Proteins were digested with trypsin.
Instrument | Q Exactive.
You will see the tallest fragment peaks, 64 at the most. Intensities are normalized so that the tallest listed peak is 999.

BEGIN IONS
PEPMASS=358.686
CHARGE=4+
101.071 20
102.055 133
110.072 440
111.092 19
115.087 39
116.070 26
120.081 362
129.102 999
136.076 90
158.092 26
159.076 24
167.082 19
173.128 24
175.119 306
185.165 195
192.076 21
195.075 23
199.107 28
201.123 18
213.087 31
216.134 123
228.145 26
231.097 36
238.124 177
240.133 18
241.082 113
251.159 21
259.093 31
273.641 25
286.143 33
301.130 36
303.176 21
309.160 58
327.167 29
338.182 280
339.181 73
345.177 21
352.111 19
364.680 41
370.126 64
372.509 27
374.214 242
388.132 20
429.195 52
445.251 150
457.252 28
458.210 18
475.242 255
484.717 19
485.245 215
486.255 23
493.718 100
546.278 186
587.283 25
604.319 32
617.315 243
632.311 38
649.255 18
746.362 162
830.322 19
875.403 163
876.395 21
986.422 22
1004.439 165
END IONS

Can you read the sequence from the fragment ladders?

At charge 4+, a precursor m/z of 358.686 gives a neutral mass of 1430.715 Da.

Start at 19.018 (water plus a proton) and follow the y series from the C-terminus:
y1 175.119: +156.101 = R
y2 338.182: +163.063 = Y
y3 475.242: +137.060 = H
y4 546.278: +71.036 = A
y5 617.315: +71.037 = A
y6 746.362: +129.047 = E
y7 875.403: +129.041 = E
y8 1004.439: +129.036 = E
Whole peptide (MH+) minus the last y ion: 427.28 = a gap, not read here

Result: <gap 427.28>EEEAAHYR, incomplete where a mass is shown.

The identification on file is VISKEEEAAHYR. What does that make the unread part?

VISK weighs 427.279, for the gap of 427.28.
Peptide mass: 1430.715 Da (calculated).

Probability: 0.99
Explained peaks: 110.072 is imm. H | 175.119 is y1 | 338.182 is y2 | 475.242 is y3 | 617.315 is y5 | 185.165 is a2 | 546.278 is y4 | 238.124 is y3(2+) | 1004.439 is y8 | 875.403 is y7 | 746.362 is y6 | 102.055 is imm. E | 216.134 is internal SK | 241.082 is internal EE-18 | 493.718 is y8-18(2+) | 136.076 is imm. Y | 370.126 is internal EEE-18 | 309.160 is y5(2+) | 429.195 is y7-18(2+) | 364.680 is y6-18(2+) | 231.097 is internal EE-28 | 301.130 is internal HY | 259.093 is internal EE | 327.167 is internal SKE-18 | 158.092 is y1-17 | 273.641 is y4(2+) | 173.128 is internal IS-28 | 986.422 is y8-18 | 345.177 is internal SKE | 388.132 is internal EEE | 458.210 is y3-17 | 201.123 is internal IS